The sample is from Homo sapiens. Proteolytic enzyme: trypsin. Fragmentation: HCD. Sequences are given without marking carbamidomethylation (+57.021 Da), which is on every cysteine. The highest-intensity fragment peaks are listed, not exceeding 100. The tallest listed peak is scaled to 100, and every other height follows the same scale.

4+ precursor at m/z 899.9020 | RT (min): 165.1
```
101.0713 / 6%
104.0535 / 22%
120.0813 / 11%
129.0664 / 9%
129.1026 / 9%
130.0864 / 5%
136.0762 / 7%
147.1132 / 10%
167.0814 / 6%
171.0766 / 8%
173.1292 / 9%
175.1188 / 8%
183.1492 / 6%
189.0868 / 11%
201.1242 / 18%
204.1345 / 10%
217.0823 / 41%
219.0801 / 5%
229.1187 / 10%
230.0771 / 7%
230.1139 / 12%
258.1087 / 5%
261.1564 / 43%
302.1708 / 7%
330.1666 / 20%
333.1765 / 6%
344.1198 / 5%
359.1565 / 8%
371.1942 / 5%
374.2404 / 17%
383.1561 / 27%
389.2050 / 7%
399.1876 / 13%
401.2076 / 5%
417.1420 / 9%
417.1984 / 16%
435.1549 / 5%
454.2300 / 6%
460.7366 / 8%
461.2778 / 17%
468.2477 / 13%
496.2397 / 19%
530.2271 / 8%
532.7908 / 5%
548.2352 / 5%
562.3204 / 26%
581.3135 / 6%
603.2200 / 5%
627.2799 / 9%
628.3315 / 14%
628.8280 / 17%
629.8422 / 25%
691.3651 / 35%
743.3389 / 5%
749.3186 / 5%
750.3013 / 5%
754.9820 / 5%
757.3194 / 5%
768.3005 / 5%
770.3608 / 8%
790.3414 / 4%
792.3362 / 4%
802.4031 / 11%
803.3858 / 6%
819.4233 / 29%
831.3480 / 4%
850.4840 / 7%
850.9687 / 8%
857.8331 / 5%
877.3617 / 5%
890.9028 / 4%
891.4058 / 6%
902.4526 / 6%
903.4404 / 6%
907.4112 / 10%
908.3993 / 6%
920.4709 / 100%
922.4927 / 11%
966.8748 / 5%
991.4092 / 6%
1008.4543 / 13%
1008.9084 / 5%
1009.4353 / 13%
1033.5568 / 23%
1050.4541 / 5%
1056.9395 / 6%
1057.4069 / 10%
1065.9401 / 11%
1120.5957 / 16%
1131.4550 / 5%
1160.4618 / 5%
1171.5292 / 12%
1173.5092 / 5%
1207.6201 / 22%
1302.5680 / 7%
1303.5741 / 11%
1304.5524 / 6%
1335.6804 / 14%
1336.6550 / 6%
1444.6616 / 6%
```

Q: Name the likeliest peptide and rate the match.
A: TDISMSDFENSREFGANDNMGASSITQETSLGGK (confident, 99%)

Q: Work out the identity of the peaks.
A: 920.4709 is y9, 261.1564 is y3, 217.0823 is b2, 691.3651 is y7, 819.4233 is y8, 562.3204 is y6, 1033.5568 is y10, 1207.6201 is y12, 104.0535 is immonium M, 330.1666 is b3, 201.1242 is int. IS, 461.2778 is y5, 374.2404 is y4, 1120.5957 is y11, 417.1984 is b4, 1335.6804 is y14, 399.1876 is b4-H2O, 230.1139 is int. TQ, 189.0868 is a2, 120.0813 is immonium F, 802.4031 is y8-NH3, 1065.9401 is b19^2+, 229.1187 is int. DI, 204.1345 is y2, 147.1132 is y1, 129.1026 is y1-H2O, 173.1292 is int. IS-CO, 129.0664 is int. GA, 530.2271 is b5-H2O, 460.7366 is y9^2+, 359.1565 is int. TQE, 389.2050 is a4, 302.1708 is a3, 230.0771 is int. ND, 1056.9395 is b19-H2O^2+, 101.0713 is immonium Q, 903.4404 is y9-NH3, 902.4526 is y9-H2O, 219.0801 is int. SM, 548.2352 is b5, 1131.4550 is b20^2+, 1008.9084 is b18^2+, 344.1198 is int. NDN, 750.3013 is b7, 258.1087 is int. QE, 401.2076 is y8-H2O^2+, 130.0864 is y1-NH3

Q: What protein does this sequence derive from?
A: Polymeric immunoglobulin receptor (PIGR, P01833), residues 679 to 712.

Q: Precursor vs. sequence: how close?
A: By calculation the m/z is 899.8992, which means an error of +3.1 ppm.